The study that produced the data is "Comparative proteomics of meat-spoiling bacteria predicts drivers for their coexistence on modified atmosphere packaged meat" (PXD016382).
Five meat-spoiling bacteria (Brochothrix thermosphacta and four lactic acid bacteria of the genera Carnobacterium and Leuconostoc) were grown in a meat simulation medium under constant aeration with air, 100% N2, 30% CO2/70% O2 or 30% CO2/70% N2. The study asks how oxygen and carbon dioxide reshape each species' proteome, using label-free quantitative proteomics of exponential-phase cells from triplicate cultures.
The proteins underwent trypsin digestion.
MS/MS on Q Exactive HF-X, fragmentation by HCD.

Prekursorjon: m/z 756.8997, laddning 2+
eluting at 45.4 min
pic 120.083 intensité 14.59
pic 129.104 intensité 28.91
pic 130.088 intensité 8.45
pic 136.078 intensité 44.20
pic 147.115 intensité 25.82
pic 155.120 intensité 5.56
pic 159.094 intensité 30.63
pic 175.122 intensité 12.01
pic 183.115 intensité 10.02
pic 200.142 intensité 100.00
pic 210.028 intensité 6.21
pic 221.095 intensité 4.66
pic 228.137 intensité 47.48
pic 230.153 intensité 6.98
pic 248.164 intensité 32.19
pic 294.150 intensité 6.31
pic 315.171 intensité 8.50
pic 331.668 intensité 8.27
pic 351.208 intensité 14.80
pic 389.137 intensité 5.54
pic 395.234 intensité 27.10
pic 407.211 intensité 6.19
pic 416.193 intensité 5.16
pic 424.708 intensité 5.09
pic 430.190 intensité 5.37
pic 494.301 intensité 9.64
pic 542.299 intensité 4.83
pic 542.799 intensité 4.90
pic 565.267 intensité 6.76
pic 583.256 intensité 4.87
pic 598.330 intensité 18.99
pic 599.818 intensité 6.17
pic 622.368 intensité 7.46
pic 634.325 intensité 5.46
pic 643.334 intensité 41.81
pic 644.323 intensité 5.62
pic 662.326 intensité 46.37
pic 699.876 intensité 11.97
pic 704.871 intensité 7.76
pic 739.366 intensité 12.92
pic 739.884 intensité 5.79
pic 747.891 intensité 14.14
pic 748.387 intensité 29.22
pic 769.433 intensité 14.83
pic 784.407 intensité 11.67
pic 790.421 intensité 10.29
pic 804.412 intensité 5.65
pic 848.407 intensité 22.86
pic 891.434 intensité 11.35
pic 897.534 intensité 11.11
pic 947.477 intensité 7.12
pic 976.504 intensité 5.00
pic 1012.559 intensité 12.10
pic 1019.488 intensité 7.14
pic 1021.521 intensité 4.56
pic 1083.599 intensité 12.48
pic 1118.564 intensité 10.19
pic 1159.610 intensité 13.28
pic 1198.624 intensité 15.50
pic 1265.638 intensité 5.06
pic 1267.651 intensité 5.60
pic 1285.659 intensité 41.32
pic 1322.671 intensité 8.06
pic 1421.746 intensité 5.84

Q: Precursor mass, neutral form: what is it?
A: 1511.785 Da, found by subtracting 1.00728 from the m/z and multiplying the difference by 2.

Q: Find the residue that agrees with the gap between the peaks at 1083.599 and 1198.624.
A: The gap is 115.025, which matches aspartate (D), residue mass 115.027.

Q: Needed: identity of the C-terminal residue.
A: That is lysine (K).

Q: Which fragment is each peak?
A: 147.115 -> y1 +K, 248.164 -> y2 +T, 395.234 -> y3 +F, 494.301 -> y4 +V, 622.368 -> y5 +Q, 769.433 -> y6 +F, 897.534 -> y7 +K, 1012.559 -> y8 +D, 1083.599 -> y9 +A, 542.299 -> y9(2+), 1198.624 -> y10 +D, 599.818 -> y10(2+), 1285.659 -> y11 +S, 643.334 -> y11(2+), 699.876 -> y12(2+) +L, 228.137 -> b2 +NL, 315.171 -> b3 +S, 891.434 -> b8, 1019.488 -> b9 +Q, 1118.564 -> b10 +V, 1265.638 -> b11 +F, 129.104 -> y1-H2O, 130.088 -> y1-NH3, 230.153 -> y2-H2O, 1267.651 -> y11-H2O, 634.325 -> y11-H2O(2+), 200.142 -> a2, 747.891 -> prec-H2O(2+), 748.387 -> prec-NH3(2+), 389.137 -> internal SDAD, 120.083 -> immonium F, 542.799 -> y9(2+) iso1

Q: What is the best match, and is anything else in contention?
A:
- NLSDADKFQVFTK (99%)

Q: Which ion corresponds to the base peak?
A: m/z 200.142 is identified as a2, representing the first 2 residues (NL), charge 1+, minus CO.

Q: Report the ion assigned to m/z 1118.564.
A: m/z: 1118.564 | Ion: b10 | Description: the first 10 residues (NLSDADKFQV), charge 1+

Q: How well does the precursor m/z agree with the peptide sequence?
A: Since the calculated m/z is 756.8883, the error works out to +15.1 ppm.

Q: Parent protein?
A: TetR/AcrR family transcriptional regulator (RAK27_08255, A0AAW9JSY9, Carnobacterium maltaromaticum), residues 132 to 144.